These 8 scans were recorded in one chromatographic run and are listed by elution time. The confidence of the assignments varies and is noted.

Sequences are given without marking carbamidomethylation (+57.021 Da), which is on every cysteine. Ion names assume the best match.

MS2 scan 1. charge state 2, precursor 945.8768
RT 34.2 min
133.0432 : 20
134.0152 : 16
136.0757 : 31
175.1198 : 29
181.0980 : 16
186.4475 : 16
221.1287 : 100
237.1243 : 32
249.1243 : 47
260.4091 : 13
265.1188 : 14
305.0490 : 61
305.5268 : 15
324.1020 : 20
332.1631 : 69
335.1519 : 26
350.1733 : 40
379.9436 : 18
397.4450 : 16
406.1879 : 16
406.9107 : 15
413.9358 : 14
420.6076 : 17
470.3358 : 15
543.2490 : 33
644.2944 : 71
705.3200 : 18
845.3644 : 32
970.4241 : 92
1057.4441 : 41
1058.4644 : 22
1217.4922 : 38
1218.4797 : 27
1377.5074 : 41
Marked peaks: y(1) +R (175.1198) | y(2) +C (335.1519) | y(3) +A (406.1879) | y(4) +H (543.2490) | y(5) +T (644.2944) | y(8) +PND (970.4241) | y(9) +S (1057.4441) | y(10) +C (1217.4922) | y(11) +C (1377.5074) | b(2) +TF (249.1243) | b(3) +T (350.1733) | b(3)-H2O (332.1631) | a(2) (221.1287) | int(TY-CO) (237.1243) | int(TY) (265.1188) | int(YC) (324.1020) | imm. C(cam) (133.0432) | imm. Y (136.0757)
Plausible peptides:
#1 TFTYCCSPNDTHACR via the M+1 peak	99%
Theoretical neutral mass: 1888.7291 Da | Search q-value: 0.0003 | Stretches of unproven order: T1-F2, P8-D10

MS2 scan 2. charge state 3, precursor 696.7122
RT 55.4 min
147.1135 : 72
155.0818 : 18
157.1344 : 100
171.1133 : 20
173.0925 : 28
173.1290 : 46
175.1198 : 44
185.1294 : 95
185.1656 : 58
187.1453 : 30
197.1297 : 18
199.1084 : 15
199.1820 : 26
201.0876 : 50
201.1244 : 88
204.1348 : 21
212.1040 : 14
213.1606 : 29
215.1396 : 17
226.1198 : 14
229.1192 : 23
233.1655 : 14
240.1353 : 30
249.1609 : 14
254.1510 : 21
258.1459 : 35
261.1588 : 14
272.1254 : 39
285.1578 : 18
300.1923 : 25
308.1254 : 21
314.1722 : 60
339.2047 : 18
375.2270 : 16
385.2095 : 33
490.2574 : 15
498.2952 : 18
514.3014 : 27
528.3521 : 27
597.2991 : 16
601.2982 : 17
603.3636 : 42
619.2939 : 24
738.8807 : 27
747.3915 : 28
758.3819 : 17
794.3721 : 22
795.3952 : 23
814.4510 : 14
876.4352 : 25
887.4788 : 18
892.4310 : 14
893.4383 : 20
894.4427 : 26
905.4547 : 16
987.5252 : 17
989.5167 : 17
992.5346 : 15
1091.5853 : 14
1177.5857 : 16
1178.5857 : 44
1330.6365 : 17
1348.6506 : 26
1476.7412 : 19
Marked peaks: y(1) +K (147.1135) | y(3) +VE (375.2270) | y(4) +D (490.2574) | y(5) +E (619.2939) | y(6) +K (747.3915) | y(7) +E (876.4352) | y(8) +L (989.5167) | y(11) +EET (1348.6506) | y(12) +K (1476.7412) | y(12)++ (738.8807) | y(15)++ +ALI (887.4788) | y(17)++ +AE (987.5252) | b(2) +LA (185.1294) | b(3) +E (314.1722) | b(4) +A (385.2095) | b(5) +L (498.2952) | y(2)-H2O (258.1459) | y(10)-H2O++ (601.2982) | y(11)-H2O (1330.6365) | a(2) (157.1344) | int(AEA) (272.1254)
Plausible peptides:
#1 LAEALIKEETLEKEDVEK via the M+1 peak	99%
Theoretical neutral mass: 2086.1045 Da | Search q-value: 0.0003 | Stretches of unproven order: E8-T10, V16-E17

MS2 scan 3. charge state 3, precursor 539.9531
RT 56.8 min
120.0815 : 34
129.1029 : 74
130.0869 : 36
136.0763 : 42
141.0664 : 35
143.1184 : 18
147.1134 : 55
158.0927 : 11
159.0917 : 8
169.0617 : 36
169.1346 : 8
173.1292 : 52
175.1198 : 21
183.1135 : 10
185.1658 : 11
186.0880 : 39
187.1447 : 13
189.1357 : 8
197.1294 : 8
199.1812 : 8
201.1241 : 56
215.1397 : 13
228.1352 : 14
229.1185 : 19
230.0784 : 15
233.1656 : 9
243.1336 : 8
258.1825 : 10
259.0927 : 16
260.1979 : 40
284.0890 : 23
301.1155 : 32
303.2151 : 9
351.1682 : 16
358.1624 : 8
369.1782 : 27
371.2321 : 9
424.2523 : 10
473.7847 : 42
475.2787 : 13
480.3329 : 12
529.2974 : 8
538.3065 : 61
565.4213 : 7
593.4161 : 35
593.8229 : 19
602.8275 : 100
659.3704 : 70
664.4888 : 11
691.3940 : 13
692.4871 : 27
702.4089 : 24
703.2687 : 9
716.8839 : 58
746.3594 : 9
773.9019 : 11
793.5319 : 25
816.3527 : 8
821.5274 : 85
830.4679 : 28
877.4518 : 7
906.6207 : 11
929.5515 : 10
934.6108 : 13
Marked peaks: y(1) +R (175.1198) | y(6)++ (424.2523) | y(7)++ +V (473.7847) | y(8)++ +E (538.3065) | y(9)++ +E (602.8275) | y(10)++ +L (659.3704) | y(11)++ +D (716.8839) | y(12)++ +N (773.9019) | b(2) +AN (186.0880) | b(3) +D (301.1155) | y(3)-NH3 (475.2787) | y(5)-NH3 (702.4089) | y(6)-NH3 (830.4679) | y(8)-H2O++ (529.2974) | y(9)-H2O++ (593.8229) | b(2)-NH3 (169.0617) | b(3)-NH3 (284.0890) | a(2) (158.0927) | int(DL-CO) (201.1241) | int(LE-CO) (215.1397) | int(VQ) (228.1352) | int(DL) (229.1185) | int(ND) (230.0784) | int(LE) (243.1336) | int(EE) (259.0927) | int(DLE) (358.1624) | imm. F (120.0815)
Plausible peptides:
#1 ANDLEEVQVQFR(+14.02)R	85%
#2 other	15%
Theoretical neutral mass: 1616.8271 Da | Error: +6.4 ppm | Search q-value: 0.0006 | Stretches of unproven order: Q8-R12

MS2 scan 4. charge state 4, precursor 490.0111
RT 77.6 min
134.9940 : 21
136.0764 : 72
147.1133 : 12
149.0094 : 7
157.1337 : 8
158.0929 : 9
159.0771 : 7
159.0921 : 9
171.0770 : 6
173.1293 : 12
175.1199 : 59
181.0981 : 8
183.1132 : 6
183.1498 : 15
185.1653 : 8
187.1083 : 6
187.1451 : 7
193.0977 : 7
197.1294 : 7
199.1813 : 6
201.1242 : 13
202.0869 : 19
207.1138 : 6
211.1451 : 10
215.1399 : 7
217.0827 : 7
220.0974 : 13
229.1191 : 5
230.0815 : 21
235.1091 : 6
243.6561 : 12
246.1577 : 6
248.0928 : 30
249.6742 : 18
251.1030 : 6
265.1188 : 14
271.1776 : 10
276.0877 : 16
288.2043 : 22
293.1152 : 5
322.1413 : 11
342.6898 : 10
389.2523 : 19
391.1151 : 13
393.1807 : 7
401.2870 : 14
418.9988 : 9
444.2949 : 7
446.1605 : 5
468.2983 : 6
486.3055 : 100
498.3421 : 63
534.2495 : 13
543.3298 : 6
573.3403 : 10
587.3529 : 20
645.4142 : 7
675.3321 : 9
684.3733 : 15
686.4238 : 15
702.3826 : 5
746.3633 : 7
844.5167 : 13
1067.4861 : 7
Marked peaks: y(1) +R (175.1199) | y(2) +L (288.2043) | y(3) +L (401.2870) | y(4) +P (498.3421) | y(4)++ (249.6742) | y(5) +F (645.4142) | b(2) +TG (159.0771) | b(3) +Y (322.1413) | b(4) +A (393.1807) | b(10) (1067.4861) | b(10)++ (534.2495) | y(1)-NH3 (158.0929) | y(2)-NH3 (271.1776) | imm. Y (136.0764)
Plausible peptides:
#1 TGYALTGHHEIMFPLLR via the M+1 peak	99%
Theoretical neutral mass: 1955.0087 Da | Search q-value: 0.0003 | Stretches of unproven order: T1-G2, L5-E10, I11-M12

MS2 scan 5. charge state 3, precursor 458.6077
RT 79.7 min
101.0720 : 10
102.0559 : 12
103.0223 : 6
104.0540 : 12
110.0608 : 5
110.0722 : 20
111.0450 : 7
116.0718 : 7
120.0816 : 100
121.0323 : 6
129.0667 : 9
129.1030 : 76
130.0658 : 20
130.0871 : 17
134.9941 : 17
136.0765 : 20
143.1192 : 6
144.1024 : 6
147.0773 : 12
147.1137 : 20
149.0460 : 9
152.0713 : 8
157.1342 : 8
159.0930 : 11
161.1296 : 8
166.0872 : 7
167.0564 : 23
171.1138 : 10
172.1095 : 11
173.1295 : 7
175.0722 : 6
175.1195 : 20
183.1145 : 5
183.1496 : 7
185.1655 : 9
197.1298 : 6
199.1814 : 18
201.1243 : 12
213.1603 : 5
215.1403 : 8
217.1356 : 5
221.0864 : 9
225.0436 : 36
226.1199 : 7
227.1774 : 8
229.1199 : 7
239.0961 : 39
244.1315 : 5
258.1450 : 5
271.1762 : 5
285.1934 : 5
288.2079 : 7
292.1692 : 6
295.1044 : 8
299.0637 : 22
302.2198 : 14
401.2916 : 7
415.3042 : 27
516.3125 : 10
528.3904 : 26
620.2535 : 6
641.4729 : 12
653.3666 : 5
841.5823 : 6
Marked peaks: y(2) +LR(+14.02) (302.2198) | y(3) +L (415.3042) | y(4) +L (528.3904) | y(5) +L (641.4729) | y(7) +SI (841.5823) | b(2) +SS (175.0722) | b(6) (620.2535) | y(1)-NH3 (172.1095) | y(2)-NH3 (285.1934) | a(2) (147.0773)
Plausible peptides:
#1 SSDDKSILLLLR(+14.02)	30%
#2 other	70%

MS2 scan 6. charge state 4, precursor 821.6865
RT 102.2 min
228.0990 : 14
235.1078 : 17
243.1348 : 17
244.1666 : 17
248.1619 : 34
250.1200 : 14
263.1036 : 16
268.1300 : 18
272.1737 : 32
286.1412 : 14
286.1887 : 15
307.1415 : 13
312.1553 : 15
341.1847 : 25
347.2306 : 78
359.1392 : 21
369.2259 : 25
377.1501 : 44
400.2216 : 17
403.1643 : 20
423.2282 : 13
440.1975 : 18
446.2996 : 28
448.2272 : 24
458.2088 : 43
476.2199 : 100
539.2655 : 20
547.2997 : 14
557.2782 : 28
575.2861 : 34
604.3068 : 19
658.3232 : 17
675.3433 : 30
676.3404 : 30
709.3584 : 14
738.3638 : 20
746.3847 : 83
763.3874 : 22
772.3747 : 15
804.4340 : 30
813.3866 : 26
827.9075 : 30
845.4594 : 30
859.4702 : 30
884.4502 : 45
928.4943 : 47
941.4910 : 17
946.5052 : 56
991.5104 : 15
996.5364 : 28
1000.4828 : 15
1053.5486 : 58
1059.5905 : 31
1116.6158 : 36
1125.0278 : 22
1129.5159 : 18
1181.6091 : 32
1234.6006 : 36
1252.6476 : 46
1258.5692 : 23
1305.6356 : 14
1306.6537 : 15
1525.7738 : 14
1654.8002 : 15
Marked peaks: y(5) (604.3068) | y(6) +A (675.3433) | y(8) +LA (859.4702) | y(9) +H (996.5364) | y(10) +G (1053.5486) | y(11) +Q (1181.6091) | y(12) +A (1252.6476) | y(14) +CI (1525.7738) | y(14)++ (763.3874) | y(15) +E (1654.8002) | y(15)++ (827.9075) | y(16)++ +I (884.4502) | y(18)++ +TI (991.5104) | b(8) (746.3847) | b(9) +V (845.4594) | b(9)++ (423.2282) | b(10) +T (946.5052) | b(11) +L (1059.5905) | b(12) +G (1116.6158) | y(6)-NH3 (658.3232) | b(10)-H2O (928.4943) | int(PST-H2O) (268.1300) | int(PST) (286.1412) | int(IEC) (403.1643) | y(6) 13C (676.3404)
Plausible peptides:
#1 KGIFAGGDVTLGPSTIIECIAQGHLAANSIDR via the M+2 peak	99%
Theoretical neutral mass: 3280.6874 Da | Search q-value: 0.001 | Stretches of unproven order: K1-D8, P13-S14, T15-I16, C19-I20, L25-A26, N28-R32

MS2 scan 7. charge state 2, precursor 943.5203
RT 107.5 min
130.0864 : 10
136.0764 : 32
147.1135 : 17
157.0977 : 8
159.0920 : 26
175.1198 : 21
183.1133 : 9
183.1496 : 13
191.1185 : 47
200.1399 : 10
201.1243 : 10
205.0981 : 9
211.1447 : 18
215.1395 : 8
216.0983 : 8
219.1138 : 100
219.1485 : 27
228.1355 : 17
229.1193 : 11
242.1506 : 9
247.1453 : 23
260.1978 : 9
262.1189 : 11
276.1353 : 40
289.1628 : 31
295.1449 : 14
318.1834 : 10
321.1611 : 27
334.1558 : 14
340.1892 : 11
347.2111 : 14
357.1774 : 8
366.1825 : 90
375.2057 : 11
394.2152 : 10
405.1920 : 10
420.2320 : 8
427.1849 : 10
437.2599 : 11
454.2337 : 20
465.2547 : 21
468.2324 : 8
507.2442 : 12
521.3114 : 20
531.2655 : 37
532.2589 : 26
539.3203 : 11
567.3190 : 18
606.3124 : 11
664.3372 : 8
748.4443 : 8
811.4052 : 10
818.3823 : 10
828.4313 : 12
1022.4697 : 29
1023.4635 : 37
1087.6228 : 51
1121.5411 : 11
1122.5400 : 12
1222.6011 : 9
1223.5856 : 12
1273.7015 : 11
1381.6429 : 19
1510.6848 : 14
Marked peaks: y(1) +K (147.1135) | y(2) +I (260.1978) | y(4) +NF (521.3114) | y(6) +NI (748.4443) | y(9) +PLE (1087.6228) | y(10) +W (1273.7015) | b(2) +AF (219.1138) | b(3) +F (366.1825) | b(4) +V (465.2547) | y(1)-NH3 (130.0864) | a(2) (191.1185) | a(4) (437.2599) | int(PLE) (340.1892) | int(LEN) (357.1774) | int(INF) (375.2057) | int(FFV) (394.2152) | int(PLEN) (454.2337) | int(PLENI) (567.3190) | imm. W (159.0920)
Plausible peptides:
#1 AFFVFWPLENINFIK via the M+1 peak	90%
Theoretical neutral mass: 1883.9974 Da | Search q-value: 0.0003 | Stretches of unproven order: A1-F2, P7-E9, N10-I11, N12-F13

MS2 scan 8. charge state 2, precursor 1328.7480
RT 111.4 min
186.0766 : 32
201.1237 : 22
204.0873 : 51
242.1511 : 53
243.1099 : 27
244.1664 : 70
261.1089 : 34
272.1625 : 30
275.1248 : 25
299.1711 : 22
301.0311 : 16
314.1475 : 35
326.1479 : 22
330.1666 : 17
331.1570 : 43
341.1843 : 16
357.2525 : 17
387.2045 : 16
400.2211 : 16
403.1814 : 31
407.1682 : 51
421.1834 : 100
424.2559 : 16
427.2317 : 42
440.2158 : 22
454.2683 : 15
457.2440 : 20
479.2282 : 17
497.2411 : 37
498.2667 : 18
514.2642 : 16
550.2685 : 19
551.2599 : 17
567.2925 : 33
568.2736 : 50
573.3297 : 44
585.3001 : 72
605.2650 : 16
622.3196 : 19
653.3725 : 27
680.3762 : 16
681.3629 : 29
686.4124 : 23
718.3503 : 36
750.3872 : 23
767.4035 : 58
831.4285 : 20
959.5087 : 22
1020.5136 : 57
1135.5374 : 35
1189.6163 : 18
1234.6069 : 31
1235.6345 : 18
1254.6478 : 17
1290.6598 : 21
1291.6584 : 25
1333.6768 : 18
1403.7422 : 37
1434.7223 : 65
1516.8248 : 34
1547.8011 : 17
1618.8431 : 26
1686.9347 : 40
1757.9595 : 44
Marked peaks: y(2) +PK (244.1664) | y(3) +I (357.2525) | y(5) +TD (573.3297) | y(6) +I (686.4124) | y(8) +CI (959.5087) | y(10) +TE (1189.6163) | y(11) +T (1290.6598) | y(12) +L (1403.7422) | y(13) +L (1516.8248) | y(15) +GI (1686.9347) | y(16) +A (1757.9595) | b(3) +SAL (272.1625) | b(4) +Q (400.2211) | b(5) +N (514.2642) | b(6) +A (585.3001) | y(4)-H2O (454.2683) | b(5)-NH3 (497.2411) | b(6)-H2O (567.2925) | b(6)-NH3 (568.2736) | b(7)-H2O (680.3762) | b(7)-NH3 (681.3629) | b(8)-H2O (767.4035) | int(IAG) (242.1511) | int(NAI) (299.1711) | int(QNA) (314.1475) | int(ITD) (330.1666) | int(CII) (387.2045) | int(ALQN) (427.2317) | y(11) 13C (1291.6584)
Plausible peptides:
#1 SALQNAISIAGILLTTECIITDIPK via the M+1 peak	99%
Theoretical neutral mass: 2654.4565 Da | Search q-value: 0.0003 | Stretches of unproven order: S1-L3, I7-I9, G11-I12, T16-E17, C18-I19, T21-D22, P24-K25

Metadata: Species listed for the study: Candidatus Kuenenia stuttgartensis and Candidatus Brocadia sapporoensis. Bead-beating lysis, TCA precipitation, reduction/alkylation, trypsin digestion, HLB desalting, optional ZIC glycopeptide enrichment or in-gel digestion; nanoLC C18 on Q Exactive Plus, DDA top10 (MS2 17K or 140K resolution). Experimental condition: material: enrichment culture biomass. Cleaved with trypsin. Fragmentation technique: HCD.